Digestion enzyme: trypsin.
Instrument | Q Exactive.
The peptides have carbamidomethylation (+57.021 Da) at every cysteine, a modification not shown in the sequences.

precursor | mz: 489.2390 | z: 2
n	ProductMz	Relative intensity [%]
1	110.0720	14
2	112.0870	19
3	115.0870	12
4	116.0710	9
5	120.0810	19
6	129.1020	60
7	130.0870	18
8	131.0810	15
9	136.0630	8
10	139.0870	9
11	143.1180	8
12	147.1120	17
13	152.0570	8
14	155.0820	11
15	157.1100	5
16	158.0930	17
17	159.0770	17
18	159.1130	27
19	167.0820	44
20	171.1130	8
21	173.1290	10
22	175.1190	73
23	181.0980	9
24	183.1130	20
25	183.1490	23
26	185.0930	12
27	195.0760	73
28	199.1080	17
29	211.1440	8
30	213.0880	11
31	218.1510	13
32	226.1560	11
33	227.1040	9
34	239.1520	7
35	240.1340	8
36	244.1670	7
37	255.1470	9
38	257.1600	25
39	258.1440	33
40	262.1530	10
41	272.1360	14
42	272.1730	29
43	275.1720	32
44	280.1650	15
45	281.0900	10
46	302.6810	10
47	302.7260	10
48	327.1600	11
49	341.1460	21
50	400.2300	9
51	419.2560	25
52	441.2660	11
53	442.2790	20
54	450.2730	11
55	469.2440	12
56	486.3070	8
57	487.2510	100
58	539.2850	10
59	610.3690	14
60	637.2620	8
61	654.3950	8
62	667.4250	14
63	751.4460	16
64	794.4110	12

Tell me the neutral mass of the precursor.
The expression (m/z − 1.00728) × 2 evaluates to 976.463 Da.

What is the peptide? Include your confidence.
LS[+79.9663]PIPDQK
Match confidence: firm

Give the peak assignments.
147.1120 is y1, 275.1720 is y2, 487.2510 is y4, 281.0900 is b2, 129.1020 is y1-H2O, 130.0870 is y1-NH3, 257.1600 is y2-H2O, 258.1440 is y2-NH3, 469.2440 is y4-H2O, 183.1130 is b2-H3PO4, 280.1650 is b3-H3PO4, 341.1460 is internal-PDQ

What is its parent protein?
Swi4 (NCU07246, Q7RW59), residues 616 to 623.

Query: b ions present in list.
b2.

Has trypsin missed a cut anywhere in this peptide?
Zero missed sites.

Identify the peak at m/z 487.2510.
Ion: y4. m/z: 487.2510. Corresponds to the last 4 residues (PDQK), charge 1+.